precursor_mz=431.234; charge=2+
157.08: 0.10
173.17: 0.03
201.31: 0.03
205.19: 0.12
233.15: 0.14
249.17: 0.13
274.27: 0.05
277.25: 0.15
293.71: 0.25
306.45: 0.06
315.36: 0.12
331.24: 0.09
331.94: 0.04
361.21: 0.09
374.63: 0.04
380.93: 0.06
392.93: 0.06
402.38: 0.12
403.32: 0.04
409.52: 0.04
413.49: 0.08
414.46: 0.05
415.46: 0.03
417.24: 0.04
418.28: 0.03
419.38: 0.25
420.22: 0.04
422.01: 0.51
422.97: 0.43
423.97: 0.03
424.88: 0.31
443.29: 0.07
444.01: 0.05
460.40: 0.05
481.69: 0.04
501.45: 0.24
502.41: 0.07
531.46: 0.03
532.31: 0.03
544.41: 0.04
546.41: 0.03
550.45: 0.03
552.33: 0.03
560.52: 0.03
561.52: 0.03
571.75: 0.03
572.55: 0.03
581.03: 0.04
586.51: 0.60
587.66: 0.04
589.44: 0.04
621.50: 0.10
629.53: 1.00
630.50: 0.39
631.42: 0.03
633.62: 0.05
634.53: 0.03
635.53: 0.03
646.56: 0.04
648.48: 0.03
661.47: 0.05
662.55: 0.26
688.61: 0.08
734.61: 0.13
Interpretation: TMQVNLR, probability 0.85
Theoretical neutral mass: 860.4538 Da | Bond coverage: 3 of 6 | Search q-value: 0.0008 | Taxon: Selaginella moellendorffii | Order taken from the database: T1-M2, N5-R7
Peak annotations:
402.38  y3
501.45  y4
629.53  y5
315.36  y5++
233.15  b2
361.21  b3
460.40  b4
443.29  b4-NH3
205.19  a2
546.41  a5
422.01  precursor-H2O++
403.32  y3 13C
502.41  y4 13C
630.50  y5 13C

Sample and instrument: The sample comes from Selaginella moellendorffii. Experimental condition: run type: fraction series; material: green tissue; extract: native protein extract, size exclusion chromatography; fraction: SEC fraction 23. Proteins were subjected to digestion with trypsin. These spectra were measured on Orbitrap Fusion Lumos. Fragment m/z values are accurate only to about 0.5.